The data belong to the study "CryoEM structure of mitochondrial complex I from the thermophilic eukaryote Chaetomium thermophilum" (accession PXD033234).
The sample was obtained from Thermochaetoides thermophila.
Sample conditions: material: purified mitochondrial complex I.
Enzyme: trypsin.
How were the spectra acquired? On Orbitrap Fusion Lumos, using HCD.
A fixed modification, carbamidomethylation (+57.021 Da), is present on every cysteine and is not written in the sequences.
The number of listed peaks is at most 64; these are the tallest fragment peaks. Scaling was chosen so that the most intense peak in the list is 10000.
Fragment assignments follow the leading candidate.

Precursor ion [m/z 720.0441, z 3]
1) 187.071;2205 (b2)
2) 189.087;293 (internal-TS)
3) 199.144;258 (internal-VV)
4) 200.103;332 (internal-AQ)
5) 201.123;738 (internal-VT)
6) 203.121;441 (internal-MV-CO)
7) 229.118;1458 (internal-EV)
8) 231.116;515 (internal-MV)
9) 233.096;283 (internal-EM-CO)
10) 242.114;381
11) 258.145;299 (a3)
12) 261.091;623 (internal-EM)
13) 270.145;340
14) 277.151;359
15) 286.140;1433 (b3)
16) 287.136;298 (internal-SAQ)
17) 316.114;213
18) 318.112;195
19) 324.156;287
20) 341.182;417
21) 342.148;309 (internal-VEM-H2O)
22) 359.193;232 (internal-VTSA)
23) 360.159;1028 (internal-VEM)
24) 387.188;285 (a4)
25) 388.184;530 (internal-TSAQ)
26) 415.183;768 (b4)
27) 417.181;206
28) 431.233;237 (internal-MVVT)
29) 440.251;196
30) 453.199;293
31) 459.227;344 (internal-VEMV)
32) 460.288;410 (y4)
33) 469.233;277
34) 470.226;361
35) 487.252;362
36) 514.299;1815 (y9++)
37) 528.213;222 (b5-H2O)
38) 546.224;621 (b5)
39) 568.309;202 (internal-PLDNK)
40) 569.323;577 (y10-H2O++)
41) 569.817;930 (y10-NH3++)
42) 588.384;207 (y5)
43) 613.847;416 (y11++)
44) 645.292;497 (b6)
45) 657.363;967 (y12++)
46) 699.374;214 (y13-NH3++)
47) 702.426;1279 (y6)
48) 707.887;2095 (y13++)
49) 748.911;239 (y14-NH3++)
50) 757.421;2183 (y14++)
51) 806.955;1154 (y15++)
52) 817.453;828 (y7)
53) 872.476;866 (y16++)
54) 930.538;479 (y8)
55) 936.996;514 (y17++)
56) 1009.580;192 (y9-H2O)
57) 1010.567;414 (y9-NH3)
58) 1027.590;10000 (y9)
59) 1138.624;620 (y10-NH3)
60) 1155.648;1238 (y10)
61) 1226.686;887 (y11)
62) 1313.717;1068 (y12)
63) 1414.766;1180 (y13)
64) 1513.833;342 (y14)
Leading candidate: GEVEMVVTSAQPLDNKTLAR
Reliability: firm, 99%
Lower-ranked matches: none found
Molecular formula: C91H156N26O32S
Explained intensity: 92%
Backbone bonds with an ion: 15 of 19
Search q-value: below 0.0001
From protein: ATP synthase subunit 5, mitochondrial (CTHT_0005850, G0RY90)
Protein positions: 147-166
Residues the ladder does not order: G1-E2, T17-R20